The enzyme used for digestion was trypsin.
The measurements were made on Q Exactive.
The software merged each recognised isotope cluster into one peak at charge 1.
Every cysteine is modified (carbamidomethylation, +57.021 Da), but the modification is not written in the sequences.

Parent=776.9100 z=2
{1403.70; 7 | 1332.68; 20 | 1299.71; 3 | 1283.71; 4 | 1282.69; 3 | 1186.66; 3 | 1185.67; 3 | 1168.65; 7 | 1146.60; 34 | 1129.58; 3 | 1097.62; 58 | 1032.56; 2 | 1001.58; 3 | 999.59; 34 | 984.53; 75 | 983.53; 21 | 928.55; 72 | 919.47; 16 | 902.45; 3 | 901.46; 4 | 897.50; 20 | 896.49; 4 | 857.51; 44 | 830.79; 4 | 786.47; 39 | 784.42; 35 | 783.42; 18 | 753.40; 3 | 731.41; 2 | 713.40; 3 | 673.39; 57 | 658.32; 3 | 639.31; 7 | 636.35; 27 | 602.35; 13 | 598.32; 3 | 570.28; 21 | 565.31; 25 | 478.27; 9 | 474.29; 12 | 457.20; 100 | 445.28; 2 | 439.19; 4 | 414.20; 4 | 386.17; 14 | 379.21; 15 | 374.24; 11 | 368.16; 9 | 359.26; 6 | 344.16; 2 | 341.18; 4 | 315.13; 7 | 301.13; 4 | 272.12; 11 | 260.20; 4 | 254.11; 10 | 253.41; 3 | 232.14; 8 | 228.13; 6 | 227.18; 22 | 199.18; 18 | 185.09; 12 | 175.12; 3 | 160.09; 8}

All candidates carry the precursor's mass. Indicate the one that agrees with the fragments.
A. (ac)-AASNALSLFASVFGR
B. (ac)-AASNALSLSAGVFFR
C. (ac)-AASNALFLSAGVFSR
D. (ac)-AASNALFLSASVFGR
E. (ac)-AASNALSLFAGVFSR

Best fit: A
Matched b and y ions per candidate: 14 for A, 9 for B, 9 for C, 12 for D and 11 for E.

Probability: 0.99
Ion assignments: 175.12 y(1) | 185.09 b(2) | 232.14 y(2) | 254.11 b(3)-H2O | 272.12 b(3) | 344.16 int ASNA | 368.16 b(4)-H2O | 379.21 y(3) | 386.17 b(4) | 439.19 b(5)-H2O | 457.20 b(5) | 478.27 y(4) | 565.31 y(5) | 570.28 b(6) | 636.35 y(6) | 639.31 b(7)-H2O | 783.42 y(7) | 896.49 y(8) | 983.53 y(9)